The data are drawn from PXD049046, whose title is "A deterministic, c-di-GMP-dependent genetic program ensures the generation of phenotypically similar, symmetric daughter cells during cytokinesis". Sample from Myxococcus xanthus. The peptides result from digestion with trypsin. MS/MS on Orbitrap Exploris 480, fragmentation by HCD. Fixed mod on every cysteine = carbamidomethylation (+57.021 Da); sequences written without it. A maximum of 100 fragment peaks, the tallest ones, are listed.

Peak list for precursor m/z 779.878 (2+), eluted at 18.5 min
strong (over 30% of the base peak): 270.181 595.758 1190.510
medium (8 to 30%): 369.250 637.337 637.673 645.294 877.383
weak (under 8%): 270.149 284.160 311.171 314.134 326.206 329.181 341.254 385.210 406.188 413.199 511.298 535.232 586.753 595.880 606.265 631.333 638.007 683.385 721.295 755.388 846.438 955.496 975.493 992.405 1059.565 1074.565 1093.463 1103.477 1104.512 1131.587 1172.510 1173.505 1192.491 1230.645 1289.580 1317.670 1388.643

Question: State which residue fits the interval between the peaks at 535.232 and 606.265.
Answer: Delta = 71.033; match: alanine (A) (residue mass 71.037).

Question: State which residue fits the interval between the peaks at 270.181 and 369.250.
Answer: The gap amounts to 99.069; the matching residue is valine (V) at residue mass 99.068.

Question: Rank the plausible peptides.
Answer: AVVVPTDVGDAEACR - high, 99%

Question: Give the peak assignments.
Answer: y3 at 406.19, y4 at 535.23, y5 at 606.27, y6 at 721.30, y8 at 877.38, y9 at 992.41, y10 at 1093.46, y11 at 1190.51, y11^2+ at 595.76, y12 at 1289.58, y12^2+ at 645.29, y13 at 1388.64, b3 at 270.18, b4 at 369.25, y11-18 at 1172.51, y11-18^2+ at 586.75, a4 at 341.25, internal PTD at 314.13, y11-18 13C at 1173.51

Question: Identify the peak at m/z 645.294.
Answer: That peak, m/z 645.294, is y12^2+: the last 12 residues (VPTDVGDAEACR), charge 2+.

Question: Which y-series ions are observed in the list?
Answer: y3, y4, y5, y6, y8, y9, y10, y11, y12 and y13.